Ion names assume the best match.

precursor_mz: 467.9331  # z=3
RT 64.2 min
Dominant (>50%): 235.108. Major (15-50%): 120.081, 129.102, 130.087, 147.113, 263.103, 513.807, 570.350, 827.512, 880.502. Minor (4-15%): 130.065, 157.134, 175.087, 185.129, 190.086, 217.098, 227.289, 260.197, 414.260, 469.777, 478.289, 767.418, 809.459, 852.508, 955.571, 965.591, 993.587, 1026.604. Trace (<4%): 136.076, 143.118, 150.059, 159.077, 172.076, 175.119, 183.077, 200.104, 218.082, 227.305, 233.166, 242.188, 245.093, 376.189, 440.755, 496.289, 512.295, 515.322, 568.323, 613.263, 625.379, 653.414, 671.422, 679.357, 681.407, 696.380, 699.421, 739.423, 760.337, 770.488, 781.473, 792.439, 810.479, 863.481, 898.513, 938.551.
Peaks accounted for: 147.113 -> y1 +K | 260.197 -> y2 +L | 515.322 -> y5 +PSA | 671.422 -> y6 +R | 770.488 -> y7 +V | 827.512 -> y8 +G | 414.260 -> y8++ | 955.571 -> y9 +Q | 478.289 -> y9++ | 1026.604 -> y10 +A | 513.807 -> y10++ | 570.350 -> y11++ +L | 263.103 -> b2 +DF | 376.189 -> b3 +L | 129.102 -> y1-H2O | 130.087 -> y1-NH3 | 242.188 -> y2-H2O | 653.414 -> y6-H2O | 810.479 -> y8-NH3 | 938.551 -> y9-NH3 | 469.777 -> y9-NH3++ | 245.093 -> b2-H2O | 235.108 -> a2 | 157.134 -> LA-CO internal | 159.077 -> SA internal | 185.129 -> LA internal | 200.104 -> AQ internal | 120.081 -> F immonium
Best hit: DFLAQGVRPSALK
Probability: 0.99
Alternatives: none found
Modifications: none; Cleavages seen: 9 of 12; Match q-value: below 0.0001; Observed mass: 1400.777 Da

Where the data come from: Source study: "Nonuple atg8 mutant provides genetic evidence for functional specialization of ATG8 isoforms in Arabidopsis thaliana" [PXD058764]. Species: Arabidopsis thaliana. Sample details: strain: Col-0; material: seedlings, 7-day-old; extract: streptavidin pull-down of biotinylated proteins, on-bead trypsin digest. The protein sample was treated with trypsin for digestion. The mass spectrometer used was Orbitrap Exploris 480, with HCD as the fragmentation method.